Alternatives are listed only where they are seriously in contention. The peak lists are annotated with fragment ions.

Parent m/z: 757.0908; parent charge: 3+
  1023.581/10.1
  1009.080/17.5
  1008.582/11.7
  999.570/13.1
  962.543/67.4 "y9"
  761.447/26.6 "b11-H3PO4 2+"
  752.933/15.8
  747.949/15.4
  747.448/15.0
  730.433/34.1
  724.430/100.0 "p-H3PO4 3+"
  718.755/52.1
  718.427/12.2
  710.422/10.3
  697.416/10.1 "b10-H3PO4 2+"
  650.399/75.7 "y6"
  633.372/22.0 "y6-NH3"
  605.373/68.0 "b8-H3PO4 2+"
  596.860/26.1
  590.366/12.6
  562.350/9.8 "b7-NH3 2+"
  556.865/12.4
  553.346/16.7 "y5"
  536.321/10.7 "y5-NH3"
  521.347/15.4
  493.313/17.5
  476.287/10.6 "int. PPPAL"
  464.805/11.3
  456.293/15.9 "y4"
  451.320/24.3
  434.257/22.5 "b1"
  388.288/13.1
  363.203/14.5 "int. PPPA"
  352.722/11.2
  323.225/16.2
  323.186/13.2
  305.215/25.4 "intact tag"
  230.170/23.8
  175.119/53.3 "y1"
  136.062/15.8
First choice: [TMTpro]-ERRPLIAS[Phospho]PSQPPPALR, 99%
Calculated mass: 2268.2428 Da; Precursor mass error: +3.4 ppm; Explained intensity: 57%; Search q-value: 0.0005; Protein match: E3 ubiquitin-protein ligase UHRF1 (Uhrf1, Q8VDF2); Taxon: Mus musculus; Observed mass: 2268.251 Da; Order taken from the database: R2-S8, P9-Q11, P14-L16

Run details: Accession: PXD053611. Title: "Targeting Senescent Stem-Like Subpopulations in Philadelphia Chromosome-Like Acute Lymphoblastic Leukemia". Sample species: Mus musculus. Cells were lysed, digested, desalted and labelled with TMT16, then pooled. The pool was separated by high-pH HPLC into 40 fractions concatenated to 20. Phosphopeptides were enriched with TiO2 and analysed on a Q Exactive HF. The sample: run type: fraction series; material: leukemia cells from xenograft; health: CRLF2-rearranged Ph-like B-cell acute lymphoblastic leukemia; treatment: ruxolitinib in vivo; extract: TiO2 phosphopeptide enrichment; mixed channels: ruxolitinib 0, 3, 7, 28, 56 days in two xenograft models; fraction: 7. Digest: trypsin. Fragmentation by HCD; spectra measured on Q Exactive HF.